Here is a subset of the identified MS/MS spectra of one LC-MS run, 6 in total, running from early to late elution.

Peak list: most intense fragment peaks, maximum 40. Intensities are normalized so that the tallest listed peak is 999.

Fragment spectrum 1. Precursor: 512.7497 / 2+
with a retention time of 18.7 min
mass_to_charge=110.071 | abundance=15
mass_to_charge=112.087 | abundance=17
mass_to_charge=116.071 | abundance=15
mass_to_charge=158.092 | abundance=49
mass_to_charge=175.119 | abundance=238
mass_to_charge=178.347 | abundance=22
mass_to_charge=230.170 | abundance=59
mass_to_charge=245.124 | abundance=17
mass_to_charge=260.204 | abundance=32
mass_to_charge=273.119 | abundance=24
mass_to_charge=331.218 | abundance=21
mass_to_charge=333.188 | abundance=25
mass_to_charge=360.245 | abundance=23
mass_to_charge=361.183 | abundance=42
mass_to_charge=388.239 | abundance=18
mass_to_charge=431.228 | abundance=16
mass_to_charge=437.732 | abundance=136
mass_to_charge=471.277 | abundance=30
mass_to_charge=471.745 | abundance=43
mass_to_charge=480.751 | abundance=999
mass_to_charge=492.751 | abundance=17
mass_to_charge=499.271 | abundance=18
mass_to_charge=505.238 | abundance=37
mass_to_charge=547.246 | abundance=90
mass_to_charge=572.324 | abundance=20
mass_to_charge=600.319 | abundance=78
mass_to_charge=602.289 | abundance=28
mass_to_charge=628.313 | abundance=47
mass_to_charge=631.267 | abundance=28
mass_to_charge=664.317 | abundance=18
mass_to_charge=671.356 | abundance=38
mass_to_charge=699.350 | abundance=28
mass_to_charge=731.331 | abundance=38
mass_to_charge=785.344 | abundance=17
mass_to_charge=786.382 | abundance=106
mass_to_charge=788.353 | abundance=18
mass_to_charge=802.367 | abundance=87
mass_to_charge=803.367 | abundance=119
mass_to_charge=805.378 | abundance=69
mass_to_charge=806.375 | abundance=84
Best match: (+229.16)-GTM(+15.99)EADR
Reliability: highly likely, 90%
Observed mass: 1023.485 Da
Explained peaks:
mass_to_charge=110.071 | abundance=15 | id=?
mass_to_charge=112.087 | abundance=17 | id=Imm-R-NH3
mass_to_charge=116.071 | abundance=15 | id=?
mass_to_charge=158.092 | abundance=49 | id=y1-NH3
mass_to_charge=175.119 | abundance=238 | id=y1
mass_to_charge=178.347 | abundance=22 | id=?
mass_to_charge=230.170 | abundance=59 | id=tag ion
mass_to_charge=245.124 | abundance=17 | id=?
mass_to_charge=260.204 | abundance=32 | id=?
mass_to_charge=273.119 | abundance=24 | id=y2-NH3
mass_to_charge=331.218 | abundance=21 | id=?
mass_to_charge=333.188 | abundance=25 | id=?
mass_to_charge=360.245 | abundance=23 | id=a2
mass_to_charge=361.183 | abundance=42 | id=y3
mass_to_charge=388.239 | abundance=18 | id=b2
mass_to_charge=431.228 | abundance=16 | id=?
mass_to_charge=437.732 | abundance=136 | id=?
mass_to_charge=471.277 | abundance=30 | id=b3-CH4SO
mass_to_charge=471.745 | abundance=43 | id=?
mass_to_charge=480.751 | abundance=999 | id=precursor-CH4SO++
mass_to_charge=492.751 | abundance=17 | id=?
mass_to_charge=499.271 | abundance=18 | id=?
mass_to_charge=505.238 | abundance=37 | id=?
mass_to_charge=547.246 | abundance=90 | id=?
mass_to_charge=572.324 | abundance=20 | id=?
mass_to_charge=600.319 | abundance=78 | id=b4-CH4SO
mass_to_charge=602.289 | abundance=28 | id=?
mass_to_charge=628.313 | abundance=47 | id=?
mass_to_charge=631.267 | abundance=28 | id=?
mass_to_charge=664.317 | abundance=18 | id=b4
mass_to_charge=671.356 | abundance=38 | id=b5-CH4SO
mass_to_charge=699.350 | abundance=28 | id=?
mass_to_charge=731.331 | abundance=38 | id=?
mass_to_charge=785.344 | abundance=17 | id=?
mass_to_charge=786.382 | abundance=106 | id=b6-CH4SO
mass_to_charge=788.353 | abundance=18 | id=?
mass_to_charge=802.367 | abundance=87 | id=?
mass_to_charge=803.367 | abundance=119 | id=?
mass_to_charge=805.378 | abundance=69 | id=?
mass_to_charge=806.375 | abundance=84 | id=?

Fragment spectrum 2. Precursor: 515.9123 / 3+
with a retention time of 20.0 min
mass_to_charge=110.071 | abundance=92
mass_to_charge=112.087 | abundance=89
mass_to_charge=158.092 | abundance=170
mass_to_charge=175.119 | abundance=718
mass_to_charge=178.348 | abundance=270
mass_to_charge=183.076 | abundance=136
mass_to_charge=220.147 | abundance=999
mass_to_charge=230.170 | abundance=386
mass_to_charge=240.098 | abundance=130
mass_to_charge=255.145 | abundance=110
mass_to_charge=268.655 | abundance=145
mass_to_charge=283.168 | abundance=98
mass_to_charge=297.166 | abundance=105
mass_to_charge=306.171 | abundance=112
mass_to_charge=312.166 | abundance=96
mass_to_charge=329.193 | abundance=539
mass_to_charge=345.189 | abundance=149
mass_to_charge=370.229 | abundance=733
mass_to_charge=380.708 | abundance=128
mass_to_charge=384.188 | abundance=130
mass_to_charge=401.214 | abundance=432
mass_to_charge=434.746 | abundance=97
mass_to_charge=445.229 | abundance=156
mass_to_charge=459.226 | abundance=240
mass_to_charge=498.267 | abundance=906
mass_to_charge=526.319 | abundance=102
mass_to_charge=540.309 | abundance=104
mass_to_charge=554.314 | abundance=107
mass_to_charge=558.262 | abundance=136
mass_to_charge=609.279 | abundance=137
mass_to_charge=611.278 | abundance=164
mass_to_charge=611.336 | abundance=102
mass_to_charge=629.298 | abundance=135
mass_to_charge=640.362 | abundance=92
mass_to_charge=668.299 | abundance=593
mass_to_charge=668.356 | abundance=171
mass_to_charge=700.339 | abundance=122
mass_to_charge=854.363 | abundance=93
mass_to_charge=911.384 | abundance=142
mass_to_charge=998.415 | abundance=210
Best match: (+229.16)-RGGGC(+57.02)AEAGGDGPR
Reliability: highly likely, 90%
Taxon: Homo sapiens
Observed mass: 1544.715 Da
Explained peaks:
mass_to_charge=110.071 | abundance=92 | id=?
mass_to_charge=112.087 | abundance=89 | id=Imm-R-NH3
mass_to_charge=158.092 | abundance=170 | id=y1-NH3
mass_to_charge=175.119 | abundance=718 | id=y1
mass_to_charge=178.348 | abundance=270 | id=?
mass_to_charge=183.076 | abundance=136 | id=?
mass_to_charge=220.147 | abundance=999 | id=?
mass_to_charge=230.170 | abundance=386 | id=tag ion
mass_to_charge=240.098 | abundance=130 | id=?
mass_to_charge=255.145 | abundance=110 | id=y2-NH3
mass_to_charge=268.655 | abundance=145 | id=?
mass_to_charge=283.168 | abundance=98 | id=?
mass_to_charge=297.166 | abundance=105 | id=?
mass_to_charge=306.171 | abundance=112 | id=?
mass_to_charge=312.166 | abundance=96 | id=y3-NH3
mass_to_charge=329.193 | abundance=539 | id=y3
mass_to_charge=345.189 | abundance=149 | id=?
mass_to_charge=370.229 | abundance=733 | id=?
mass_to_charge=380.708 | abundance=128 | id=?
mass_to_charge=384.188 | abundance=130 | id=?
mass_to_charge=401.214 | abundance=432 | id=?
mass_to_charge=434.746 | abundance=97 | id=?
mass_to_charge=445.229 | abundance=156 | id=?
mass_to_charge=459.226 | abundance=240 | id=b7++
mass_to_charge=498.267 | abundance=906 | id=?
mass_to_charge=526.319 | abundance=102 | id=?
mass_to_charge=540.309 | abundance=104 | id=b4-NH3
mass_to_charge=554.314 | abundance=107 | id=?
mass_to_charge=558.262 | abundance=136 | id=y6
mass_to_charge=609.279 | abundance=137 | id=b11++
mass_to_charge=611.278 | abundance=164 | id=?
mass_to_charge=611.336 | abundance=102 | id=?
mass_to_charge=629.298 | abundance=135 | id=y7
mass_to_charge=640.362 | abundance=92 | id=?
mass_to_charge=668.299 | abundance=593 | id=?
mass_to_charge=668.356 | abundance=171 | id=?
mass_to_charge=700.339 | abundance=122 | id=b5-NH3
mass_to_charge=854.363 | abundance=93 | id=?
mass_to_charge=911.384 | abundance=142 | id=?
mass_to_charge=998.415 | abundance=210 | id=?

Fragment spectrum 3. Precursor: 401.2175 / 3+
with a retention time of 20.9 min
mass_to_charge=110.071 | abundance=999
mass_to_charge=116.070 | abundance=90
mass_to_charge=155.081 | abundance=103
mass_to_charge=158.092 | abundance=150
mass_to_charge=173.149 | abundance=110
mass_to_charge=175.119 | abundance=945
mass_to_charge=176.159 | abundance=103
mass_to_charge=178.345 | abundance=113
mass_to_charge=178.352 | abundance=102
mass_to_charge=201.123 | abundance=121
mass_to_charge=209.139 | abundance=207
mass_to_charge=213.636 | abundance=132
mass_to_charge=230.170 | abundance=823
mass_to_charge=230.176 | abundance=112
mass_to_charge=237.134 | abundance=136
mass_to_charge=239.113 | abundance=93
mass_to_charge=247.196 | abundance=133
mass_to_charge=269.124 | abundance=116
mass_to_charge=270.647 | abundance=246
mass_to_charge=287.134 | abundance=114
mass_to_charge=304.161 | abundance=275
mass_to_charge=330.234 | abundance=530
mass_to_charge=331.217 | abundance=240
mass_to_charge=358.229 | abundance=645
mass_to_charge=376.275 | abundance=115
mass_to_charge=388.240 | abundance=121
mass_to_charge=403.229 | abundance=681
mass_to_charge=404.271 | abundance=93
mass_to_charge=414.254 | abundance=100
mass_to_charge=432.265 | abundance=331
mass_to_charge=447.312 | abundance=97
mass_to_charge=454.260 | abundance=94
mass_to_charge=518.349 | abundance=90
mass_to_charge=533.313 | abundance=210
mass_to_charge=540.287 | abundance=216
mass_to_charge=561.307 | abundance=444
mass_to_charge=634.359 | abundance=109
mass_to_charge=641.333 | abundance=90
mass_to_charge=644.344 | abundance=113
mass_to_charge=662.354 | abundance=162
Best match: (+229.16)-TTETHVER
Reliability: almost certain, 99%
Taxon: Mus musculus
Observed mass: 1200.631 Da
Explained peaks:
mass_to_charge=110.071 | abundance=999 | id=Imm-H
mass_to_charge=116.070 | abundance=90 | id=?
mass_to_charge=155.081 | abundance=103 | id=?
mass_to_charge=158.092 | abundance=150 | id=y1-NH3
mass_to_charge=173.149 | abundance=110 | id=?
mass_to_charge=175.119 | abundance=945 | id=y1
mass_to_charge=176.159 | abundance=103 | id=?
mass_to_charge=178.345 | abundance=113 | id=?
mass_to_charge=178.352 | abundance=102 | id=?
mass_to_charge=201.123 | abundance=121 | id=?
mass_to_charge=209.139 | abundance=207 | id=int. HV-CO
mass_to_charge=213.636 | abundance=132 | id=?
mass_to_charge=230.170 | abundance=823 | id=tag ion
mass_to_charge=230.176 | abundance=112 | id=?
mass_to_charge=237.134 | abundance=136 | id=int. HV
mass_to_charge=239.113 | abundance=93 | id=int. TH
mass_to_charge=247.196 | abundance=133 | id=?
mass_to_charge=269.124 | abundance=116 | id=?
mass_to_charge=270.647 | abundance=246 | id=y4++
mass_to_charge=287.134 | abundance=114 | id=y2-NH3
mass_to_charge=304.161 | abundance=275 | id=y2
mass_to_charge=330.234 | abundance=530 | id=?
mass_to_charge=331.217 | abundance=240 | id=b1
mass_to_charge=358.229 | abundance=645 | id=?
mass_to_charge=376.275 | abundance=115 | id=?
mass_to_charge=388.240 | abundance=121 | id=?
mass_to_charge=403.229 | abundance=681 | id=y3
mass_to_charge=404.271 | abundance=93 | id=a2
mass_to_charge=414.254 | abundance=100 | id=b2-H2O
mass_to_charge=432.265 | abundance=331 | id=b2
mass_to_charge=447.312 | abundance=97 | id=?
mass_to_charge=454.260 | abundance=94 | id=?
mass_to_charge=518.349 | abundance=90 | id=?
mass_to_charge=533.313 | abundance=210 | id=a3
mass_to_charge=540.287 | abundance=216 | id=y4
mass_to_charge=561.307 | abundance=444 | id=b3
mass_to_charge=634.359 | abundance=109 | id=a4
mass_to_charge=641.333 | abundance=90 | id=y5
mass_to_charge=644.344 | abundance=113 | id=b4-H2O
mass_to_charge=662.354 | abundance=162 | id=b4

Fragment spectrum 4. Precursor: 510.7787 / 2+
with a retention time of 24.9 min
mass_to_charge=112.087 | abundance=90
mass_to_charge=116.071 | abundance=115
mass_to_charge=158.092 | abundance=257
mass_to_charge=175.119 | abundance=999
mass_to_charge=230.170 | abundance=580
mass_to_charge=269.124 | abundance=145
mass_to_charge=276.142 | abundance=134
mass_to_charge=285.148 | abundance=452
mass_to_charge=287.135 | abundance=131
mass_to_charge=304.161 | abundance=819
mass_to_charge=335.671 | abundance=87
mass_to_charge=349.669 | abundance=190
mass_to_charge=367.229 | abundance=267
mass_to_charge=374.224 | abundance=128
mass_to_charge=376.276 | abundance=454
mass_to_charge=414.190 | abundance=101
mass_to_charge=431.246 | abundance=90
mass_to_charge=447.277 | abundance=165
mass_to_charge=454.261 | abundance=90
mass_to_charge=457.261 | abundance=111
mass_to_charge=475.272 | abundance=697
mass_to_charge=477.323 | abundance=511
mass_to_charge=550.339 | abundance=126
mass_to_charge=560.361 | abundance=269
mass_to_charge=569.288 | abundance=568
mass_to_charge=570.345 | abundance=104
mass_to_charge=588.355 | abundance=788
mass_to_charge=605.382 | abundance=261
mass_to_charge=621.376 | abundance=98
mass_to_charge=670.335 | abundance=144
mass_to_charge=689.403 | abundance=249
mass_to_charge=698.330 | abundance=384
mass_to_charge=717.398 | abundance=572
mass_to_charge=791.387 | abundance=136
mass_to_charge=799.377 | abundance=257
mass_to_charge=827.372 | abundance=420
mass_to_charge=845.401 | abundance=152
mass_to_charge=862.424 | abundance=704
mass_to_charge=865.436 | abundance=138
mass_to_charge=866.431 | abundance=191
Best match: (+229.16)-GSTLEER
Reliability: almost certain, 99%
Taxon: Mus musculus
Observed mass: 1019.543 Da
Explained peaks:
mass_to_charge=112.087 | abundance=90 | id=Imm-R-NH3
mass_to_charge=116.071 | abundance=115 | id=?
mass_to_charge=158.092 | abundance=257 | id=y1-NH3
mass_to_charge=175.119 | abundance=999 | id=y1
mass_to_charge=230.170 | abundance=580 | id=tag ion
mass_to_charge=269.124 | abundance=145 | id=?
mass_to_charge=276.142 | abundance=134 | id=?
mass_to_charge=285.148 | abundance=452 | id=?
mass_to_charge=287.135 | abundance=131 | id=y2-NH3
mass_to_charge=304.161 | abundance=819 | id=y2
mass_to_charge=335.671 | abundance=87 | id=?
mass_to_charge=349.669 | abundance=190 | id=?
mass_to_charge=367.229 | abundance=267 | id=?
mass_to_charge=374.224 | abundance=128 | id=b2
mass_to_charge=376.276 | abundance=454 | id=?
mass_to_charge=414.190 | abundance=101 | id=?
mass_to_charge=431.246 | abundance=90 | id=?
mass_to_charge=447.277 | abundance=165 | id=a3
mass_to_charge=454.261 | abundance=90 | id=?
mass_to_charge=457.261 | abundance=111 | id=b3-H2O
mass_to_charge=475.272 | abundance=697 | id=b3
mass_to_charge=477.323 | abundance=511 | id=?
mass_to_charge=550.339 | abundance=126 | id=?
mass_to_charge=560.361 | abundance=269 | id=a4
mass_to_charge=569.288 | abundance=568 | id=?
mass_to_charge=570.345 | abundance=104 | id=b4-H2O
mass_to_charge=588.355 | abundance=788 | id=b4
mass_to_charge=605.382 | abundance=261 | id=?
mass_to_charge=621.376 | abundance=98 | id=?
mass_to_charge=670.335 | abundance=144 | id=?
mass_to_charge=689.403 | abundance=249 | id=a5
mass_to_charge=698.330 | abundance=384 | id=?
mass_to_charge=717.398 | abundance=572 | id=b5
mass_to_charge=791.387 | abundance=136 | id=?
mass_to_charge=799.377 | abundance=257 | id=?
mass_to_charge=827.372 | abundance=420 | id=?
mass_to_charge=845.401 | abundance=152 | id=?
mass_to_charge=862.424 | abundance=704 | id=?
mass_to_charge=865.436 | abundance=138 | id=?
mass_to_charge=866.431 | abundance=191 | id=?

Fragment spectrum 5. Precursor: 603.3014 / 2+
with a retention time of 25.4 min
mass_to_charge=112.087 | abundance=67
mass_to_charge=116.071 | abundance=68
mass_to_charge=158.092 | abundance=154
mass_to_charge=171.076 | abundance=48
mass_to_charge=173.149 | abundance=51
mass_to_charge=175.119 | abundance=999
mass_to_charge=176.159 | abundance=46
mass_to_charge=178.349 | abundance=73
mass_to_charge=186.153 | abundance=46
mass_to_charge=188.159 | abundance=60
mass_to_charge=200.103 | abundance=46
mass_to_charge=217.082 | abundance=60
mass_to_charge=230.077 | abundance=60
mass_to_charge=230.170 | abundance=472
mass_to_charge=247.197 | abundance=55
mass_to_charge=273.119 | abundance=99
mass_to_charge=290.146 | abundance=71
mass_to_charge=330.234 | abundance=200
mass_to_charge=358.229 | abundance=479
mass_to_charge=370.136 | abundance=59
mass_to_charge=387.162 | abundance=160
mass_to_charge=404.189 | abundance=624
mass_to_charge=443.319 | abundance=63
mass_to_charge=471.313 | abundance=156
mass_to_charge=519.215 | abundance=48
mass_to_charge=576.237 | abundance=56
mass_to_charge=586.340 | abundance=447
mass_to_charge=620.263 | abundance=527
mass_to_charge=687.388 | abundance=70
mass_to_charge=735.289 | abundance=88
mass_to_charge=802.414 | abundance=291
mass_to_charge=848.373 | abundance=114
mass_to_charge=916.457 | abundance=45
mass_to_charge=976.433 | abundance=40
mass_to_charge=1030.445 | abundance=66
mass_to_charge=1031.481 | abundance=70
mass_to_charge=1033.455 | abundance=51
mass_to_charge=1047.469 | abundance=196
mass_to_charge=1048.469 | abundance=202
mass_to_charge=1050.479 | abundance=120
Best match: (+229.16)-QIDTDNDR
Reliability: almost certain, 99%
Taxon: Mus musculus
Observed mass: 1204.588 Da
Explained peaks:
mass_to_charge=112.087 | abundance=67 | id=Imm-R-NH3
mass_to_charge=116.071 | abundance=68 | id=?
mass_to_charge=158.092 | abundance=154 | id=y1-NH3
mass_to_charge=171.076 | abundance=48 | id=?
mass_to_charge=173.149 | abundance=51 | id=?
mass_to_charge=175.119 | abundance=999 | id=y1
mass_to_charge=176.159 | abundance=46 | id=?
mass_to_charge=178.349 | abundance=73 | id=?
mass_to_charge=186.153 | abundance=46 | id=?
mass_to_charge=188.159 | abundance=60 | id=?
mass_to_charge=200.103 | abundance=46 | id=?
mass_to_charge=217.082 | abundance=60 | id=int. DT
mass_to_charge=230.077 | abundance=60 | id=int. DN
mass_to_charge=230.170 | abundance=472 | id=tag ion
mass_to_charge=247.197 | abundance=55 | id=?
mass_to_charge=273.119 | abundance=99 | id=y2-NH3
mass_to_charge=290.146 | abundance=71 | id=y2
mass_to_charge=330.234 | abundance=200 | id=a1
mass_to_charge=358.229 | abundance=479 | id=b1
mass_to_charge=370.136 | abundance=59 | id=?
mass_to_charge=387.162 | abundance=160 | id=y3-NH3
mass_to_charge=404.189 | abundance=624 | id=y3
mass_to_charge=443.319 | abundance=63 | id=a2
mass_to_charge=471.313 | abundance=156 | id=b2
mass_to_charge=519.215 | abundance=48 | id=y4
mass_to_charge=576.237 | abundance=56 | id=?
mass_to_charge=586.340 | abundance=447 | id=b3
mass_to_charge=620.263 | abundance=527 | id=y5
mass_to_charge=687.388 | abundance=70 | id=b4
mass_to_charge=735.289 | abundance=88 | id=y6
mass_to_charge=802.414 | abundance=291 | id=b5
mass_to_charge=848.373 | abundance=114 | id=y7
mass_to_charge=916.457 | abundance=45 | id=b6
mass_to_charge=976.433 | abundance=40 | id=?
mass_to_charge=1030.445 | abundance=66 | id=?
mass_to_charge=1031.481 | abundance=70 | id=b7
mass_to_charge=1033.455 | abundance=51 | id=?
mass_to_charge=1047.469 | abundance=196 | id=?
mass_to_charge=1048.469 | abundance=202 | id=?
mass_to_charge=1050.479 | abundance=120 | id=?

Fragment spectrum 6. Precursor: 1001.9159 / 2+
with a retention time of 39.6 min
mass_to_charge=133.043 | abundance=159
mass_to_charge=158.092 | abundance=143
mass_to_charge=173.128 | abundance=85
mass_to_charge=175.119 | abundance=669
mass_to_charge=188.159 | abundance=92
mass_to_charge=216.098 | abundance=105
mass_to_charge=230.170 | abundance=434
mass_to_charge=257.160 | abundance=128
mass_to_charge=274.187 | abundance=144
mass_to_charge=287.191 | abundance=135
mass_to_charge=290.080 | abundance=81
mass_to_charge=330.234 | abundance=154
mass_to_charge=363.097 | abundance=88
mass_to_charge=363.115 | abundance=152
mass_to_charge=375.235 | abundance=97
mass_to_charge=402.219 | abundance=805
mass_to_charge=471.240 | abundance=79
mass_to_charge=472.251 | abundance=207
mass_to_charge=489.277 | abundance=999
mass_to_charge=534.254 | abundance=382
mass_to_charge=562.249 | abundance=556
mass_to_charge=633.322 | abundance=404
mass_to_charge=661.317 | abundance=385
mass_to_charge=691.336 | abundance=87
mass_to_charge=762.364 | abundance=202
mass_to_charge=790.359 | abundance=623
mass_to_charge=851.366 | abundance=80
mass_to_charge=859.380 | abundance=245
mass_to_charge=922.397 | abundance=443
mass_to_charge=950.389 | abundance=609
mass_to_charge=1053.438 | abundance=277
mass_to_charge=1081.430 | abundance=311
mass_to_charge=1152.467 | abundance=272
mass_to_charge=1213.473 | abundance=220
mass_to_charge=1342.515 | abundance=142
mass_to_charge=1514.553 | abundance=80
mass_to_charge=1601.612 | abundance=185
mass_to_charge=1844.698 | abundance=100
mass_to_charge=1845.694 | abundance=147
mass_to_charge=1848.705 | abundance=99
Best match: (+229.16)-GDC(+57.02)VEC(+57.02)MAC(+57.02)SDNTVR
Reliability: almost certain, 99%
Observed mass: 2001.817 Da
Explained peaks:
mass_to_charge=133.043 | abundance=159 | id=Imm-C(cam)
mass_to_charge=158.092 | abundance=143 | id=y1-NH3
mass_to_charge=173.128 | abundance=85 | id=?
mass_to_charge=175.119 | abundance=669 | id=y1
mass_to_charge=188.159 | abundance=92 | id=?
mass_to_charge=216.098 | abundance=105 | id=int. NT
mass_to_charge=230.170 | abundance=434 | id=tag ion
mass_to_charge=257.160 | abundance=128 | id=y2-NH3
mass_to_charge=274.187 | abundance=144 | id=y2
mass_to_charge=287.191 | abundance=135 | id=b1
mass_to_charge=290.080 | abundance=81 | id=int. EC(+57.02)
mass_to_charge=330.234 | abundance=154 | id=?
mass_to_charge=363.097 | abundance=88 | id=int. C(+57.02)SD
mass_to_charge=363.115 | abundance=152 | id=int. C(+57.02)MA
mass_to_charge=375.235 | abundance=97 | id=y3
mass_to_charge=402.219 | abundance=805 | id=b2
mass_to_charge=471.240 | abundance=79 | id=?
mass_to_charge=472.251 | abundance=207 | id=y4-NH3
mass_to_charge=489.277 | abundance=999 | id=y4
mass_to_charge=534.254 | abundance=382 | id=a3
mass_to_charge=562.249 | abundance=556 | id=b3
mass_to_charge=633.322 | abundance=404 | id=a4
mass_to_charge=661.317 | abundance=385 | id=b4
mass_to_charge=691.336 | abundance=87 | id=y6
mass_to_charge=762.364 | abundance=202 | id=a5
mass_to_charge=790.359 | abundance=623 | id=b5
mass_to_charge=851.366 | abundance=80 | id=y7
mass_to_charge=859.380 | abundance=245 | id=?
mass_to_charge=922.397 | abundance=443 | id=y8
mass_to_charge=950.389 | abundance=609 | id=b6
mass_to_charge=1053.438 | abundance=277 | id=y9
mass_to_charge=1081.430 | abundance=311 | id=b7
mass_to_charge=1152.467 | abundance=272 | id=b8
mass_to_charge=1213.473 | abundance=220 | id=y10
mass_to_charge=1342.515 | abundance=142 | id=y11
mass_to_charge=1514.553 | abundance=80 | id=b11
mass_to_charge=1601.612 | abundance=185 | id=y13
mass_to_charge=1844.698 | abundance=100 | id=?
mass_to_charge=1845.694 | abundance=147 | id=?
mass_to_charge=1848.705 | abundance=99 | id=?

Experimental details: Species in the dataset: Homo sapiens and Mus musculus. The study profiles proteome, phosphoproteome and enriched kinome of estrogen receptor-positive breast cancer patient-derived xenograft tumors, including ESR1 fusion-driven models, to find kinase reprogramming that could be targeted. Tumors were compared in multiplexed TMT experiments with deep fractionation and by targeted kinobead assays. Experimental condition: material: patient-derived xenograft tumor; clinical group: ER-positive breast cancer; fraction: 05. Protein digestion was performed with trypsin. Instrument: LTQ Orbitrap; fragmentation: HCD.